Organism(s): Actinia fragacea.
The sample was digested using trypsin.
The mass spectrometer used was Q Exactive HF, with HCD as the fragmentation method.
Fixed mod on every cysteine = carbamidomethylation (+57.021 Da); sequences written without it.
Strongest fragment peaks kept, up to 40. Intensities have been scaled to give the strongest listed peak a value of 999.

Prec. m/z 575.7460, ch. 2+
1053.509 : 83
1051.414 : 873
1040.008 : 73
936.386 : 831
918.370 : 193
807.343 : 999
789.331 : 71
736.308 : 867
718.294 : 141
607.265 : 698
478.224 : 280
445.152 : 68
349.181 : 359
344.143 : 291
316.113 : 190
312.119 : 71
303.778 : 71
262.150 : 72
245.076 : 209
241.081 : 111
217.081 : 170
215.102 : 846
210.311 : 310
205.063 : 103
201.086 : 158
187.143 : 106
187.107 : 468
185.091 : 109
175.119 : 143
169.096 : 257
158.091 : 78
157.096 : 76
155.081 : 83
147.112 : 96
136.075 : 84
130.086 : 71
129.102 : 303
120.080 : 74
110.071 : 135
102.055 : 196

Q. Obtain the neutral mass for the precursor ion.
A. Evaluating 2 × (m/z − 1.00728) gives 1149.477 Da.

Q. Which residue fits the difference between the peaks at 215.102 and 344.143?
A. Measured gap 129.041 versus residue mass 129.043: a match to glutamate (E).

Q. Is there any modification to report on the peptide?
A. Nope.

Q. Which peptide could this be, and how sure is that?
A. VDEAEEESSR, probability 99%

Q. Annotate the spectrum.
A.
175.119 → y1
262.150 → y2
349.181 → y3
478.224 → y4
607.265 → y5
736.308 → y6
807.343 → y7
936.386 → y8
1051.414 → y9
215.102 → b2
344.143 → b3
158.091 → y1-NH3
718.294 → y6-H2O
789.331 → y7-H2O
918.370 → y8-H2O
187.107 → a2
201.086 → EA internal
217.081 → ES internal
245.076 → DE internal
316.113 → DEA internal
445.152 → DEAE internal
102.055 → immonium E

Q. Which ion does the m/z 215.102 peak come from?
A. At m/z 215.102: b2, corresponding to the first 2 residues (VD), charge 1+.

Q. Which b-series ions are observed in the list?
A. b2 and b3.

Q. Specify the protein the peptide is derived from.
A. Myosin-10-like (LOC116307794, A0A6P8J216, Actinia tenebrosa), residues 1874 to 1883.

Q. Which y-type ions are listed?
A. y1, y2, y3, y4, y5, y6, y7, y8 and y9.